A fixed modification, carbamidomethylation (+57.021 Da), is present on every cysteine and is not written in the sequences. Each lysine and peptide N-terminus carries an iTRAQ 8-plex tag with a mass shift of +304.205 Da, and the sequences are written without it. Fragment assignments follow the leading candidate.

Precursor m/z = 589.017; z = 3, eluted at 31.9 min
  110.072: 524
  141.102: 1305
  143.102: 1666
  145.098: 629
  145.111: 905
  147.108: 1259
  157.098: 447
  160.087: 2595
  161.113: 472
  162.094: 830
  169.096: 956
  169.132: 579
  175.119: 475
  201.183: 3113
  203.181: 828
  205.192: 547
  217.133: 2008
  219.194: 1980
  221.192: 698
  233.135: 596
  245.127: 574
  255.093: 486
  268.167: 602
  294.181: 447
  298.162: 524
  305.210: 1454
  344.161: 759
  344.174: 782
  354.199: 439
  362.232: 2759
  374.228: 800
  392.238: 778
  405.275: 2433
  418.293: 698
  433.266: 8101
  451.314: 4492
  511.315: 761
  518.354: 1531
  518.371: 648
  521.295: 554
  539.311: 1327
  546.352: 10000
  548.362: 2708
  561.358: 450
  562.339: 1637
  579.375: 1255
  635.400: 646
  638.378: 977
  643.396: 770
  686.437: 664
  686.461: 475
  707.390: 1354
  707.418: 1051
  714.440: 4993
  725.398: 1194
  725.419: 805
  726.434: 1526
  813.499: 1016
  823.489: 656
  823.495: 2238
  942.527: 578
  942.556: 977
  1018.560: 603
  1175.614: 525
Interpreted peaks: 546.352 (b3+), 433.266 (b2+), 714.440 (b5+), 451.314 (y1+), 362.232 (b1+), 405.275 (a2+), 823.495 (y4+), 217.133 (int. PF-CO), 562.339 (y2-NH3+), 518.354 (a3+), 726.434 (y3+), 305.210 (cleaved tag), 141.102 (int. PA-CO), 579.375 (y2+), 813.499 (b6+), 942.556 (b7+), 169.096 (int. PA), 643.396 (b4+), 245.127 (int. PF), 561.358 (y2-H2O+)
Suggested sequence: GALPAVEPFQK, 99%
Mods: only the fixed ones | Monoisotopic mass: 1764.0395 Da | Intensity explained: 56% | Organism: Mus musculus

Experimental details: organism=Mus musculus. Proteins were digested with trypsin. The experiment used TripleTOF 5600 as its mass spectrometer.